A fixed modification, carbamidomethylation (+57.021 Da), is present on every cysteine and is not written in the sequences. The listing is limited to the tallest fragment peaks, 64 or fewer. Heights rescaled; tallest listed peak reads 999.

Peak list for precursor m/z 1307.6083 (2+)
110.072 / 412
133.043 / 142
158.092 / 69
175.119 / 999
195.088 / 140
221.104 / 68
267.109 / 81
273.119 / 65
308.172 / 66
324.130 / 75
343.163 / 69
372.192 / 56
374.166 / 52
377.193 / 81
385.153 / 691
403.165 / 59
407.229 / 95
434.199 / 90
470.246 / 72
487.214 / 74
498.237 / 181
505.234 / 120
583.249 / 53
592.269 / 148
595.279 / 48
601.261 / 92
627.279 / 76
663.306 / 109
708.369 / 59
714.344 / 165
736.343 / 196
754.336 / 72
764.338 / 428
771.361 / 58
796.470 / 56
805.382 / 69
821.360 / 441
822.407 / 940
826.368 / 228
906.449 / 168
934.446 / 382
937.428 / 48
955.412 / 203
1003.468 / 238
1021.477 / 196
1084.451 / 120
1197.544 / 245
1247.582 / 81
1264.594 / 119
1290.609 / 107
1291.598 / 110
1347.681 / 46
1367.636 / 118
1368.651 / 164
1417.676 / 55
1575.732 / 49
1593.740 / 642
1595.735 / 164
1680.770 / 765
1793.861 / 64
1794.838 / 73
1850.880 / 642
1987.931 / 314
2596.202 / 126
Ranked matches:
  (-17.03)-QLCIEHGISPEGILEEYASAGSDR, probability 0.99
Modifications: cyclisation to pyroglutamate on the N-terminus; Formula: C111H172N30O41S; Theoretical neutral mass: 2613.2017 Da; Precursor error: +0.1 ppm; Explained intensity: 76%; Cleavages seen: 17 of 23; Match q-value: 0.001; Measured neutral mass: 2613.202 Da
Peak assignments:
y1 +R: 175.119
y4 +GSD: 434.199
y5 +A: 505.234
y6 +S: 592.269
y7 +A: 663.306
y8 +Y: 826.368
y9 +E: 955.412
y10 +E: 1084.451
y11 +L: 1197.544
y13 +GI: 1367.636
y15 +PE: 1593.740
y16 +S: 1680.770
y17 +I: 1793.861
y18 +G: 1850.880
y19 +H: 1987.931
b3 +(-17.03)-QLC: 385.153
b4 +I: 498.237
b5 +E: 627.279
b6 +H: 764.338
b7 +G: 821.360
b8 +I: 934.446
b9 +S: 1021.477
b11 +PE: 1247.582
b13 +GI: 1417.676
y1-NH3: 158.092
y2-NH3: 273.119
y15-H2O: 1575.732
b9-H2O: 1003.468
a4: 470.246
a6: 736.343
a8: 906.449
int HG: 195.088
int EH: 267.109
int HGI: 308.172
int EHG: 324.130
int CIE: 403.165
immonium H: 110.072
immonium C(cam): 133.043
y13 isotope: 1368.651

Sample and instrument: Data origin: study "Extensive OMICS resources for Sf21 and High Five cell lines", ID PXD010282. The study's record names Spodoptera frugiperda and Trichoplusia ni. The sample: strain: Sf21; material: cells; extract: tryptic peptides, high pH reversed-phase prefractionated; method: MaxQuant Andromeda peak list, HCD FTMS. Peptides were produced with trypsin as the protease. Charge deconvolution was applied to those fragments whose charge was readable.